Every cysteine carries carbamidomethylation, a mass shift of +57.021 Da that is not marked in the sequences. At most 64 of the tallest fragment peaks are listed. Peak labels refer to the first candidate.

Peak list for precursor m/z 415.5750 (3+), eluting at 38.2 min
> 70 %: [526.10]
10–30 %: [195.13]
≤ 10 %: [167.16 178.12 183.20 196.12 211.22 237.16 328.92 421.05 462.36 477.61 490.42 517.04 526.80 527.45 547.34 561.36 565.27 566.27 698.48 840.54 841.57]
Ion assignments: y10^2 at 526.10; b2 at 195.13; y8 at 840.54; b2-17 at 178.12; y5 at 561.36; y4 at 462.36; y8 isotope at 841.57; y10-18^2 at 517.04; y9^2 at 477.61; y8^2 at 421.05; y6 at 698.48; b6 at 547.34
Putative peptide: GHPIAAHVTLTK [high, 99%]
Molecular formula: C56H93N17O15 | Theoretical neutral mass: 1243.7037 Da | Precursor error: -0.4 ppm | Intensity explained: 84% | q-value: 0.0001 | Neutral mass: 1243.703 Da

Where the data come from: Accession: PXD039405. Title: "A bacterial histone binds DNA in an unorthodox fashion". Sample details: organism: Bdellovibrio bacteriovorus; material: cells; extract: sucrose gradient top fraction (soluble cytosolic proteins); method: LTQ Orbitrap Velos, CID, 120 min stepped gradient. Protein digestion was performed with trypsin. Fragmented using CID. MS2 resolution: low (0.5 m/z tolerance).